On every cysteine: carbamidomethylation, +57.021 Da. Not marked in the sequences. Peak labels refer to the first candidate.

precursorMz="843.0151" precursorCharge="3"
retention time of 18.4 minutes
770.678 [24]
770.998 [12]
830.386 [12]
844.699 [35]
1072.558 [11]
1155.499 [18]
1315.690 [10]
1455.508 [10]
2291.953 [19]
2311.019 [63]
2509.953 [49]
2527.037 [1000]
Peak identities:
ion	m/z
y10	1072.56
y12	1315.69
y22++	1155.50
b14	1455.51
y22-H2O	2291.95
prec	2527.04
Putative peptide: GCPDTDGDGIADKDDKCPTVAGPK with a calcium ion in place of two protons (+37.947 Da); the site is not settled, about even
Precursor neutral mass: 2526.023 Da

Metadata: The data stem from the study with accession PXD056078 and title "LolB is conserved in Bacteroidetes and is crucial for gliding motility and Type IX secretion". This sample is of Flavobacterium johnsoniae origin. The digestion used trypsin. Spectra were acquired on timsTOF Pro.